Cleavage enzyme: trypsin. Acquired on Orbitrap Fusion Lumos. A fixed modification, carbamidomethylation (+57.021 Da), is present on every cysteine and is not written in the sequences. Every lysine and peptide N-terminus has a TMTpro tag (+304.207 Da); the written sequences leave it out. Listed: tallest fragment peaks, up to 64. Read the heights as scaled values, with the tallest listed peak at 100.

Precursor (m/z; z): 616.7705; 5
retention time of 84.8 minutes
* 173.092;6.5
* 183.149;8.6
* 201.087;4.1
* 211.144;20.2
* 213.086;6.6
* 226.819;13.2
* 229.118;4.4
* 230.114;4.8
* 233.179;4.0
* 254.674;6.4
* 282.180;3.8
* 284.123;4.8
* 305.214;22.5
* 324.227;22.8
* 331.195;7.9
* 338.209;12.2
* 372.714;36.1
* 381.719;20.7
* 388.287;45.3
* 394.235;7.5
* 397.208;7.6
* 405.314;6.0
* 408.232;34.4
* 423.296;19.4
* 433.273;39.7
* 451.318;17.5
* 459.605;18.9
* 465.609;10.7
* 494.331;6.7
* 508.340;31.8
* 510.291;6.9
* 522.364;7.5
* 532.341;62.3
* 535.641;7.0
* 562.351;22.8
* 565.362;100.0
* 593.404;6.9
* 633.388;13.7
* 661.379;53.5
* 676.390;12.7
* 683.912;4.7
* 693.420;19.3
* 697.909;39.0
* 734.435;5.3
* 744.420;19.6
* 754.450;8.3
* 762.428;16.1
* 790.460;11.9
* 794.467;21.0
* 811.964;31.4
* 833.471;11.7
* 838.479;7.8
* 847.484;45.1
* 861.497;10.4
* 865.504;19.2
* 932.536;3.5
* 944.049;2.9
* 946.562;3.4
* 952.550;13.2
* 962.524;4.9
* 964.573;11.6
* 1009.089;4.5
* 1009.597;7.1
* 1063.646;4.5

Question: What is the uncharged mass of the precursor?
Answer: From (m/z − 1.00728) × 5 we get 3078.816 Da.

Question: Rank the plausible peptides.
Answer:
* GAVETAEKLDAPLIVVATQGGK (prob. 99%)

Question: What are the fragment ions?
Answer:
ion	m/z
y1	451.318
y2	508.340
y2++	254.674
y3	565.362
y4	693.420
y5	794.467
y6	865.504
y7	964.573
y8	1063.646
b2	433.273
b3	532.341
b4	661.379
b5	762.428
b6	833.471
b8++	697.909
b9++	754.450
b10++	811.964
b11++	847.484
b13++	952.550
b14++	1009.089
y4-NH3	676.390
y7-H2O	946.562
b5-H2O	744.420
b11-H2O++	838.479
a4	633.388
a5	734.435
TA internal	173.092
PL-CO internal	183.149
AE internal	201.087
PL internal	211.144
VE internal	229.118
TQ internal	230.114
APL internal	282.180
DAP internal	284.123
PLI internal	324.227
LDAP internal	397.208
PLIV internal	423.296
PLIVV internal	522.364
EK internal	562.351
PLIVVA internal	593.404
EKLD internal	790.460
intact tag	305.214
b14++ isotope	1009.597

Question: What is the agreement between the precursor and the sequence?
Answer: m/z (calc) = 616.7695; error = +1.6 ppm.

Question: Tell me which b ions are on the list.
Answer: b2, b3, b4, b5, b6, b8, b9, b10, b11, b13 and b14.

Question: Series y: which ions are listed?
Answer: y1, y2, y3, y4, y5, y6, y7 and y8.

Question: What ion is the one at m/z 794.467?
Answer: The signal at m/z 794.467 corresponds to y5, namely the last 5 residues (TQGGK), charge 1+.